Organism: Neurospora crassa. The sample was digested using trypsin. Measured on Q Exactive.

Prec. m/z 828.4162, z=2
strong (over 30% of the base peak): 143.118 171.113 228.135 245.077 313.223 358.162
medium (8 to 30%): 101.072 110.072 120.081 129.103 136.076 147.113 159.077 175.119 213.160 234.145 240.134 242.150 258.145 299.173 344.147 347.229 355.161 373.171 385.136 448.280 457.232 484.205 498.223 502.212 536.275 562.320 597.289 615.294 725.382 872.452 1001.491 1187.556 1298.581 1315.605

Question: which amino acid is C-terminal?
Lysine (K).

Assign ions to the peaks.
147.113: y1 +K, 234.145: y2 +S, 347.229: y3 +L, 448.280: y4 +T, 562.320: y5 +N, 725.382: y6 +Y, 872.452: y7 +F, 1001.491: y8 +E, 1187.556: y10 +GE, 171.113: b2 +VA, 228.135: b3 +G, 129.103: y1-H2O, 1298.581: y11-NH3, 143.118: a2, 242.150: int IQ, 299.173: int GIQ, 101.072: Imm-Q, 120.081: Imm-F, 136.076: Imm-Y

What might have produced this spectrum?
VAGIQGEEFYNTLSK
Chance of being right: 99%